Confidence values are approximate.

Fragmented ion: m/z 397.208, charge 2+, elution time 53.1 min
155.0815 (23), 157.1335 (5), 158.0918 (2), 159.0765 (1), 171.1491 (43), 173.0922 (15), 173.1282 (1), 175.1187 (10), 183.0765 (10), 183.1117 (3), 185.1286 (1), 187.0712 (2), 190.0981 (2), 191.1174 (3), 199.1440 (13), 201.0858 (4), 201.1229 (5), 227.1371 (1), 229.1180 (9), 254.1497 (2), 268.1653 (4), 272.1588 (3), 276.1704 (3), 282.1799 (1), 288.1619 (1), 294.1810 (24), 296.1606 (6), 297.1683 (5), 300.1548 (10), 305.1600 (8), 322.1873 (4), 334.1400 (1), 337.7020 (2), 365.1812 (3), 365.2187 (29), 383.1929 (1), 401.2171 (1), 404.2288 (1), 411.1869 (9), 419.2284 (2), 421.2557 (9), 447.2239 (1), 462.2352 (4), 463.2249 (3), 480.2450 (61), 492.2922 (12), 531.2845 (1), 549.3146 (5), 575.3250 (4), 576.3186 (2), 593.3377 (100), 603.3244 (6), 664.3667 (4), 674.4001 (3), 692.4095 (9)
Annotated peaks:
* 157.1335 = int AL-28
* 159.0765 = int DA-28
* 173.0922 = a2
* 183.0765 = b2-18
* 185.1286 = int AL
* 187.0712 = int DA
* 201.0858 = b2
* 201.1229 = int LD-28
* 229.1180 = int LD
* 276.1704 = y2-18
* 288.1619 = y5-18^2
* 294.1810 = y2
* 296.1606 = b3-18
* 297.1683 = y5^2
* 300.1548 = int ALD
* 334.1400 = int DAF
* 365.2187 = y3
* 411.1869 = b4-18
* 447.2239 = int LDAF
* 462.2352 = y4-18
* 480.2450 = y4
* 664.3667 = y6
First choice: EALDAFK
How sure: 99%
Modifications: none | Formula: C36H56N8O12 | Calculated mass: 792.4018 Da | Species: Aquifex aeolicus | Measured neutral mass: 792.401 Da | Order not fixed by the main ion series: F6-K7
Likely interfering peptide: VVTAVFR/2 at m/z 396.24, with y1 175.1187, b2 199.1440, y2 322.1873, y3 421.2557, y4 492.2922, y5 593.3377, y6 692.4095

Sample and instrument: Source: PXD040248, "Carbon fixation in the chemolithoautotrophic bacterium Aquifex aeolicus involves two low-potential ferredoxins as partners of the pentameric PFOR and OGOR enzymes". Species of origin: Aquifex aeolicus. Conditions of this sample: strain: VF5; material: cells; medium: SME mineral medium with thiosulfate under H2/CO2; time: late exponential phase; extract: total protein extract (5% SDS), S-Trap digestion. Proteolysis: trypsin. Fragmentation was carried out by HCD, with Q Exactive as the instrument.